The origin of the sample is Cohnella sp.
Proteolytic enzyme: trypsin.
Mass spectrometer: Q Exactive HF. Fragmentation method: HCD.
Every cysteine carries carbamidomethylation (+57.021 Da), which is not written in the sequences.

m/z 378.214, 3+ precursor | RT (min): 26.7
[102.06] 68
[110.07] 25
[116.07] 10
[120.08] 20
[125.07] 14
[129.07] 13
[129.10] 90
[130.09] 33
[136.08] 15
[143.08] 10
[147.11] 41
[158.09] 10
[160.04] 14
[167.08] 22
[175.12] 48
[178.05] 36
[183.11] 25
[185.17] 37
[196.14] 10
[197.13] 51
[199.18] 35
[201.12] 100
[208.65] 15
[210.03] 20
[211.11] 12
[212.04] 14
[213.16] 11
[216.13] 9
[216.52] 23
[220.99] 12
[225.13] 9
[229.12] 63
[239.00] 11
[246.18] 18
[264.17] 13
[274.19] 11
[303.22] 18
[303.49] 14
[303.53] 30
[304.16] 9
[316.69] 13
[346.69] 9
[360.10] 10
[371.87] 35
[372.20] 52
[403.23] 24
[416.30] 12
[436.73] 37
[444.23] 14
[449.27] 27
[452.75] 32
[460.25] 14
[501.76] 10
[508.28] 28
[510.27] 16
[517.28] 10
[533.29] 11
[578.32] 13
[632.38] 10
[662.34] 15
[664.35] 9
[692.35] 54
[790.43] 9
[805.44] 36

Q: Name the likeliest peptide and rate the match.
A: VEVLNESSKK
Confidence: 99%
Also possible: n/a

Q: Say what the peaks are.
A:
mz,ion
147.11,y1
449.27,y4
578.32,y5
692.35,y6
346.69,y6 2+
805.44,y7
403.23,y7 2+
517.28,y9 2+
229.12,b2
129.10,y1-H2O
130.09,y1-NH3
216.13,y4-H2O 2+
508.28,y9-H2O 2+
211.11,b2-H2O
201.12,a2
372.20,p-H2O 3+
102.06,imm E